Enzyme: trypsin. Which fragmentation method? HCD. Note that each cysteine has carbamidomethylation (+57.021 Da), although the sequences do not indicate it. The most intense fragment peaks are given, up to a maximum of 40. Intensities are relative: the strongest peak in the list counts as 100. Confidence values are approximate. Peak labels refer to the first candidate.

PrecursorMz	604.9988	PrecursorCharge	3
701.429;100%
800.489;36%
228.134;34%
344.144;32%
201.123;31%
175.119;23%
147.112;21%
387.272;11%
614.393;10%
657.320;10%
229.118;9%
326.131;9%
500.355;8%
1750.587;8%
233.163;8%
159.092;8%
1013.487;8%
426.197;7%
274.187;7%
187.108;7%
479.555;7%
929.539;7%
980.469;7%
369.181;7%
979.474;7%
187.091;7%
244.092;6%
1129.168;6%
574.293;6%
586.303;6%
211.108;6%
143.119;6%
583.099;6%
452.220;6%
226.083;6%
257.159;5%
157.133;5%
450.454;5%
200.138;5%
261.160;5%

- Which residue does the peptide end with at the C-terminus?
  Arginine [R].

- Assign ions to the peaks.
  175.119 y1 | 274.187 y2 | 387.272 y3 | 500.355 y4 | 614.393 y5 | 701.429 y6 | 800.489 y7 | 929.539 y8 | 228.134 b2 | 657.320 b7 | 1013.487 b10 | 257.159 y2-NH3 | 211.108 b2-NH3 | 200.138 a2 | 187.108 int. VS | 201.123 int. EV-CO | 226.083 int. NE-H2O | 229.118 int. EV | 244.092 int. NE

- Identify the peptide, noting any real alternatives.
  VQVSEGGLNEVSNILVR
Probability correct: 99%
Competing matches: none close